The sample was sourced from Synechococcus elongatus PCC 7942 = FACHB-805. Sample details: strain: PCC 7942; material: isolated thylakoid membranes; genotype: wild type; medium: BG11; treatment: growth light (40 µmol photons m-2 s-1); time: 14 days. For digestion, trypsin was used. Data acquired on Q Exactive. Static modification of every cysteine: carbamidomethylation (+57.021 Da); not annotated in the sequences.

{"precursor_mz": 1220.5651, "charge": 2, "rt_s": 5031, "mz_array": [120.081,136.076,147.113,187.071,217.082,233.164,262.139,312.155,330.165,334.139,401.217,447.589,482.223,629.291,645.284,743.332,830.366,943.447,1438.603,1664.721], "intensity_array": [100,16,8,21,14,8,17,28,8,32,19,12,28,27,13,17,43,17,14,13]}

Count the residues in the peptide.
It contains 21 residues.

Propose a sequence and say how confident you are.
{"EGFIDTLLNSDEYLSNFGYDK": 0.99}

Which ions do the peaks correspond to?
y1+ (147.113); y2+ (262.139); y4+ (482.223); y5+ (629.291); y6+ (743.332); y7+ (830.366); y8+ (943.447); b2+ (187.071); b3+ (334.139); b6-H2O+ (645.284); internal DT (217.082); internal IDT-H2O (312.155); internal IDT (330.165); imm F (120.081); imm Y (136.076)

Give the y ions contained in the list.
y1, y2, y4, y5, y6, y7 and y8.